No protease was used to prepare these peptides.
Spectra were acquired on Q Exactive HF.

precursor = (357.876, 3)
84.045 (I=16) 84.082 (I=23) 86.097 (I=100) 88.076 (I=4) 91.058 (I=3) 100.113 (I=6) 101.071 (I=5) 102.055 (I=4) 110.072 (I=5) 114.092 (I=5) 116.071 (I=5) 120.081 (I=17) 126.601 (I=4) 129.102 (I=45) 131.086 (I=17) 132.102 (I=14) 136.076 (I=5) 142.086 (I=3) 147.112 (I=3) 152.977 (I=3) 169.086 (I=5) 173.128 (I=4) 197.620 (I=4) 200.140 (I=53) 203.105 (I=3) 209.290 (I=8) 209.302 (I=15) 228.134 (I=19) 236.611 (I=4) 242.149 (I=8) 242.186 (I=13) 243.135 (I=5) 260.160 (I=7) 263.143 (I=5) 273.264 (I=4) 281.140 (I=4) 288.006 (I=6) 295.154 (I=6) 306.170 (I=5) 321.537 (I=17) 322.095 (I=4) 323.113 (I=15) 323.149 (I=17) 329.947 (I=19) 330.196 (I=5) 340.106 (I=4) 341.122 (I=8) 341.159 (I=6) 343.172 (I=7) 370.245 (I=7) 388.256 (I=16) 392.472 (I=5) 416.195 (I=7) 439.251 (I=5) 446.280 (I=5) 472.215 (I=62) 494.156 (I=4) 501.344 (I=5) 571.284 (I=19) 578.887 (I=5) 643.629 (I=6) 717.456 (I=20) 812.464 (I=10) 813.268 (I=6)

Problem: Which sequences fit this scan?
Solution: ARDEVIKQL
Estimated confidence: 99%

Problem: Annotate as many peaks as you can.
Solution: y(1) +L at 132.10 | y(2) +Q at 260.16 | y(3) +K at 388.26 | y(4) +I at 501.34 | b(3) +ARD at 343.17 | b(4) +E at 472.22 | b(4)^2 at 236.61 | b(5) +V at 571.28 | b(7) +IK at 812.46 | y(1)-H2O at 114.09 | y(2)-H2O at 242.15 | y(2)-NH3 at 243.14 | y(3)-H2O at 370.25 | immonium E-H2O at 84.05 | immonium K-NH3 at 84.08 | immonium L/I at 86.10 | immonium Q at 101.07 | immonium E at 102.06